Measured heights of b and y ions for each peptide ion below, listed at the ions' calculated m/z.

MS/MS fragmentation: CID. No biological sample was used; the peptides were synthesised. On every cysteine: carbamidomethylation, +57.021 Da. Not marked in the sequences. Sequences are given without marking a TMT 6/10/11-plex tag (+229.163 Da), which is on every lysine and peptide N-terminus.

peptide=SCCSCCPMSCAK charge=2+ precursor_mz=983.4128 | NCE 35
317.202 [6][b1] 376.276 [18][y1] 447.313 [14][y2] 477.233 [9][b2] 607.344 [20][y3] 637.264 [10][b3] 694.376 [33][y4] 724.296 [15][b4]
745.300 [1][y10^2+] 825.416 [11][y5] 884.326 [24][b5] 922.469 [100][y6] 1044.357 [52][b6] 1082.499 [29][y7] 1141.410 [2][b7] 1242.530 [22][y8]
1272.450 [27][b8] 1329.562 [18][y9] 1359.482 [16][b9] 1489.593 [17][y10] 1519.513 [11][b10] 1590.550 [20][b11] 1649.623 [12][y11]

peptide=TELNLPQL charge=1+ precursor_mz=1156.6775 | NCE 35
357.213 [1][y3] 460.260 [14][b2] 573.345 [15][b3] 687.387 [90][b4] 800.472 [100][b5] 897.524 [4][b6] 1025.583 [20][b7]

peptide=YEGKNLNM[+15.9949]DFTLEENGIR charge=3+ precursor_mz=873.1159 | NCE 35
288.203 [1][y2] 345.224 [1][y3] 359.180 [3][y6^2+] 393.234 [7][b1] 415.722 [1][y7^2+] 459.267 [24][y4] 466.246 [1][y8^2+] 468.781 [9][b4^2+]
522.276 [16][b2] 525.803 [20][b5^2+] 539.780 [3][y9^2+] 579.298 [2][b3] 582.345 [29][b6^2+] 588.310 [23][y5] 597.293 [1][y10^2+] 639.366 [49][b7^2+]
670.811 [2][y11^2+] 712.884 [8][b8^2+] 717.353 [11][y6] 727.833 [3][y12^2+] 770.398 [100][b9^2+] 784.375 [5][y13^2+] 830.437 [26][y7] 841.396 [41][y14^2+]
843.932 [10][b10^2+] 894.456 [12][b11^2+] 931.484 [16][y8] 936.555 [2][b4] 950.998 [14][b12^2+] 1015.519 [21][b13^2+] 1020.025 [4][y15^2+] 1048.536 [41][y16^2+]
1050.598 [5][b5] 1078.553 [73][y9] 1080.040 [51][b14^2+] 1113.057 [11][y17^2+] 1137.062 [9][b15^2+] 1163.682 [9][b6] 1165.572 [8][b16^2+] 1193.580 [13][y10]
1222.114 [22][b17^2+] 1277.725 [4][b7] 1340.615 [3][y11] 1454.658 [2][y12] 1567.742 [2][y13]

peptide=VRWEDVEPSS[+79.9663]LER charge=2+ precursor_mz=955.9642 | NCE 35
329.239 [1][b1] 417.246 [3][y3] 485.340 [5][b2] 671.419 [11][b3] 747.845 [2][b10^2+] 768.329 [25][y6] 791.849 [1][y12^2+] 800.462 [16][b4]
915.489 [100][b5] 996.440 [24][y8] 1014.557 [15][b6] 1111.467 [6][y9] 1143.600 [56][b7] 1240.652 [1][b8] 1327.684 [2][b9] 1426.589 [2][y11]
1736.809 [4][b12]

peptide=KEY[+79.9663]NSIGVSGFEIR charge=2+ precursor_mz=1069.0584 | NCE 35
417.246 [12][y3] 489.274 [3][y9^2+] 532.790 [2][y10^2+] 564.314 [9][y4] 587.428 [50][b1] 589.812 [2][y11^2+] 621.336 [37][y5] 665.844 [7][b7^2+]
708.367 [66][y6] 715.378 [12][b8^2+] 716.471 [48][b2] 758.894 [4][b9^2+] 775.848 [5][y13^2+] 787.405 [7][b10^2+] 807.436 [20][y7] 860.939 [7][b11^2+]
864.457 [100][y8] 925.461 [28][b12^2+] 959.500 [21][b3] 977.541 [44][y9] 982.003 [54][b13^2+] 1073.543 [6][b4] 1160.575 [13][b5] 1178.616 [13][y11]
1273.659 [27][b6] 1330.681 [20][b7] 1421.646 [24][y12] 1429.749 [55][b8] 1516.781 [4][b9] 1550.689 [12][y13] 1573.803 [5][b10] 1720.871 [10][b11]
1849.914 [45][b12] 1962.998 [32][b13]